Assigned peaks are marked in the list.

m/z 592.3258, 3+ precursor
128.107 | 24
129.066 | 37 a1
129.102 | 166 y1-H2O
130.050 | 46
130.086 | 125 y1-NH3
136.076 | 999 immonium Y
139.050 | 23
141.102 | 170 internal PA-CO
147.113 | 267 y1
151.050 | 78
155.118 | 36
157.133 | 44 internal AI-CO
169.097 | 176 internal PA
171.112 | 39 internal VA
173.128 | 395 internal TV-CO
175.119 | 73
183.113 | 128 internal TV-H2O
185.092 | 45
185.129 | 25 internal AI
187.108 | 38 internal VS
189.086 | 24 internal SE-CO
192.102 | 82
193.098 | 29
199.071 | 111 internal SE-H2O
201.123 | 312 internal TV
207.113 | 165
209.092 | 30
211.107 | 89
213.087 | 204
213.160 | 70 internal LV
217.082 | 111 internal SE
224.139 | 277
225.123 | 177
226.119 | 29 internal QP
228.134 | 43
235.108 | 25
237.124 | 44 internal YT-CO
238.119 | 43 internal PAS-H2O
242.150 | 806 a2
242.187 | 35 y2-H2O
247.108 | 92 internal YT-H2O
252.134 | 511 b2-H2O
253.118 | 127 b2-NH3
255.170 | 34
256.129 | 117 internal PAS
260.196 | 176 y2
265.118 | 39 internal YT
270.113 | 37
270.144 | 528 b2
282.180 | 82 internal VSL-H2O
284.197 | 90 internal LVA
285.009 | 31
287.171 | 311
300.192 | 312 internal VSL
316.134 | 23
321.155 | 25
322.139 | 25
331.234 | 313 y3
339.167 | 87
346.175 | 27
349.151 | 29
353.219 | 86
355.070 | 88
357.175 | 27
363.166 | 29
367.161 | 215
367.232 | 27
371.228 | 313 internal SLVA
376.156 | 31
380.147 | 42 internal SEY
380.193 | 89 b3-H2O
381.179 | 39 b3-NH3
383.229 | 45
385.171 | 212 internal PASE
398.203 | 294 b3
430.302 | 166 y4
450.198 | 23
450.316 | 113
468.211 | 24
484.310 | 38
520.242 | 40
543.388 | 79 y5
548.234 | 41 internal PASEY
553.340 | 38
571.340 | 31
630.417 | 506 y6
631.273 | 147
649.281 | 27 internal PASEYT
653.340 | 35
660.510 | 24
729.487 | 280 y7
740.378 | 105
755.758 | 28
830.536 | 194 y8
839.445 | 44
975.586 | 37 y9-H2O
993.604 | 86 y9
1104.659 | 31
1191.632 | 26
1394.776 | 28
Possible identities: {"[+42.0106]-NLQPASEYTVSLVAIK": "99%"}
Chemical formula: C80H131N19O26; Calculated monoisotopic mass: 1773.9513 Da; Mass error: +2.4 ppm; Matched intensity: 73%; Protein: Fibronectin (FN1, P02751); Protein positions: 1055-1070; Residues whose order the peaks leave open: N1-L2, P4-E7

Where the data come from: This sample is of Homo sapiens origin. Sample conditions: health: Merkel cell carcinoma; material: extracellular vesicles (exosomes) from cell culture; strain: MCC13. Peptides were produced with trypsin as the protease. Fragmented by HCD.